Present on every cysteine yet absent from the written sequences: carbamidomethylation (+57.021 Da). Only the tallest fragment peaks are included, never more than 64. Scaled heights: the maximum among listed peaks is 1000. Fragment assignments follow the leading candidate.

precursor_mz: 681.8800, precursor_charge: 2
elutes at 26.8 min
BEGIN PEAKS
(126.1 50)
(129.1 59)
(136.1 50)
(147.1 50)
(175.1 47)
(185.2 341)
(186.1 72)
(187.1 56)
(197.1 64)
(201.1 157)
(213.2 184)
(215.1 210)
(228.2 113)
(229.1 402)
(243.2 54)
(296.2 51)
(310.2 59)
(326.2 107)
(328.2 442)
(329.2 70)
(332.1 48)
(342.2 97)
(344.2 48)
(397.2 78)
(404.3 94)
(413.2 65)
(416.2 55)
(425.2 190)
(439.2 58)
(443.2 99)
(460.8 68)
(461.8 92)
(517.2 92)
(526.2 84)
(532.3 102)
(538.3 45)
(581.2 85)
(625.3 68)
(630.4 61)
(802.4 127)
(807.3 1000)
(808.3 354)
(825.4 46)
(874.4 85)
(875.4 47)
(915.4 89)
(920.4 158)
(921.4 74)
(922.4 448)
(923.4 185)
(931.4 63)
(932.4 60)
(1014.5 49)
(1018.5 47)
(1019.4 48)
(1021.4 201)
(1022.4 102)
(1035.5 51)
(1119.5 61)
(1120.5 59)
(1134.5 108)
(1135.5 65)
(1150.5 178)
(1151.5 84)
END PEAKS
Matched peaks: 922.4 is y8, 328.2 is b3, 185.2 is a2, 923.4 is y8 isotope, 213.2 is b2, 1150.5 is y10, 404.3 is y7-H2O^2, 461.8 is y8^2, 526.2 is y4, 1151.5 is y10 isotope, 397.2 is y3, 625.3 is y5, 129.1 is y1-H2O, 147.1 is y1, 136.1 is Y immonium, 1018.5 is y9-NH3, 825.4 is y7, 538.3 is b5
Match: LVDLPTVVESYK - 99%
Mods: none; Formula: C63H103N13O20; Matched intensity: 32%

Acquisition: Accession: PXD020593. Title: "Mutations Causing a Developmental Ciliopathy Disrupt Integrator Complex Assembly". The study's record names Drosophila melanogaster and Homo sapiens. The sample: strain: S2. Enzymatic digestion was performed using trypsin. These spectra were measured on Orbitrap Fusion. Fragment m/z values are accurate only to about 0.5.